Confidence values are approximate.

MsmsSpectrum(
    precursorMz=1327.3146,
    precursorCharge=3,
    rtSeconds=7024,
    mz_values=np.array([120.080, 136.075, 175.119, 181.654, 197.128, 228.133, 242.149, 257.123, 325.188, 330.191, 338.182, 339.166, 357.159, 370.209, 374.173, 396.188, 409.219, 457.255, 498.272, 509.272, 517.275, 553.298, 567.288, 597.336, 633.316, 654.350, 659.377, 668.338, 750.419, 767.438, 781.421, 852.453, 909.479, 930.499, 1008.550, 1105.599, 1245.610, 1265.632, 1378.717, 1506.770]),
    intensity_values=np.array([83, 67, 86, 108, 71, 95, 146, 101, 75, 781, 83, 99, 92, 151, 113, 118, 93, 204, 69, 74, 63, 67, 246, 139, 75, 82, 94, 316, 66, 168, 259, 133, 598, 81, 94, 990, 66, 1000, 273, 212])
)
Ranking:
  GALQQVGIYADEPFESYFSGNTVQIC[Carbamidomethyl]PVGALTGTAYR: 99%
Elemental formula: C178H267N45O57S
Mass error: +3.1 ppm
Backbone bonds with an ion: 21 of 36
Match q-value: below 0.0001
Assignments:
| m/z | ion |
|---|---|
| 120.080 | imm. F |
| 136.075 | imm. Y |
| 175.119 | y1 |
| 197.128 | int PV |
| 228.133 | int QV |
| 242.149 | b3 |
| 257.123 | int QQ |
| 325.188 | int PVGA |
| 338.182 | y2 |
| 357.159 | int C[Carbamidomethyl]PV |
| 370.209 | b4 |
| 374.173 | int EPF |
| 409.219 | y3 |
| 498.272 | b5 |
| 553.298 | y11 2+ |
| 567.288 | y5 |
| 597.336 | b6 |
| 633.316 | y12 2+ |
| 654.350 | b7 |
| 668.338 | y6 |
| 750.419 | b8-NH3 |
| 767.438 | b8 |
| 781.421 | y7 |
| 852.453 | y8 |
| 909.479 | y9 |
| 930.499 | b9 |
| 1008.550 | y10 |
| 1105.599 | y11 |
| 1245.610 | b12 |
| 1265.632 | y12 |
| 1378.717 | y13 |
| 1506.770 | y14 |

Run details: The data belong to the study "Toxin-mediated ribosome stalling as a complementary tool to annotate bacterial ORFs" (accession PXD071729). Origin (species): Mycobacterium tuberculosis H37Rv. Proteins were subjected to digestion with trypsin. Which instrument? Orbitrap Eclipse.